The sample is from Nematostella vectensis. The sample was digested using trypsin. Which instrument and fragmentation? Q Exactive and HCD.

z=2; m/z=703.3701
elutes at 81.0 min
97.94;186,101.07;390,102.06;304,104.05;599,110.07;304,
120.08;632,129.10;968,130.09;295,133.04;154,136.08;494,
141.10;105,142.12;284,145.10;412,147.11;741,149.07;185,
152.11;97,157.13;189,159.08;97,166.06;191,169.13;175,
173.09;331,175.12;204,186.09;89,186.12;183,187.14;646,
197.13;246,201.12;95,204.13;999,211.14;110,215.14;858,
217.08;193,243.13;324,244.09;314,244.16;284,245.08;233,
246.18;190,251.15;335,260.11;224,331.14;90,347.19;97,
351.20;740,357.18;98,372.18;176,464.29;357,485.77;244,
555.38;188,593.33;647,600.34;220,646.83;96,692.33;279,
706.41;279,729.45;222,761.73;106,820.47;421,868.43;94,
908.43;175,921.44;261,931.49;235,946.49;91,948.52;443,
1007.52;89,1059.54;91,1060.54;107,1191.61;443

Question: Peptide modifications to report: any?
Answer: None to report.

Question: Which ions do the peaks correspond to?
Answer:
  147.11 y1
  204.13 y2
  351.20 y3
  464.29 y4
  593.33 y5
  706.41 y6
  820.47 y7
  948.52 y8
  1191.61 y10
  646.83 y11 2+
  215.14 b2
  129.10 y1-H2O
  130.09 y1-NH3
  186.12 y2-H2O
  931.49 y8-NH3
  1059.54 y9-NH3
  197.13 b2-H2O
  187.14 a2
  217.08 int TD
  243.13 int IE
  244.09 int DQ
  357.18 int NIE
  101.07 immonium Q
  102.06 immonium E
  120.08 immonium F
  1060.54 y9-NH3 M+1

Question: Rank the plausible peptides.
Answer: LTDQQNIELFGK, probability 99%